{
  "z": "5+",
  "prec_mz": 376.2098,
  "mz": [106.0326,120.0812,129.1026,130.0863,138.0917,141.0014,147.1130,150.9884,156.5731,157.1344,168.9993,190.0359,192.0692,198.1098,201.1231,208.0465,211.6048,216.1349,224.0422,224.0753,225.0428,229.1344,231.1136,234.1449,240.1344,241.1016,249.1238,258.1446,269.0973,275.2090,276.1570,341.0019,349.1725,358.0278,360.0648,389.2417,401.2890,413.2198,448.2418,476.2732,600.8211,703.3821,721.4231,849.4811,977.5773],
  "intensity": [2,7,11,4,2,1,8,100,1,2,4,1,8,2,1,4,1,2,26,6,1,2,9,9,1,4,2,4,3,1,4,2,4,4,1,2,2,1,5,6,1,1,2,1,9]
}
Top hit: KKM[Oxidation]PLQTDPTVLYAAGK (90%)
Modifications: oxidation on M3
Error: -0.1 ppm
Intensity explained: 12%
Bond coverage: 4 of 16
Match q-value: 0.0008
Source protein: Endolytic murein transglycosylase (mltG, O34758)
Order not fixed by the main ion series: M3-T10, V11-A14, A15-G16
Fragment matches: 129.1026 [b2²⁺], 130.0863 [y1-NH3], 138.0917 [y3²⁺], 147.1130 [y1], 258.1446 [y3-NH3], 721.4231 [y7]

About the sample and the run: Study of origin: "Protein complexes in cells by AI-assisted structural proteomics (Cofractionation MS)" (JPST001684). Sample source (organism): Bacillus subtilis subsp. subtilis str. 168. Recorded for this sample: strain: 168. Enzyme used for proteolysis: trypsin. Data acquired on Q Exactive.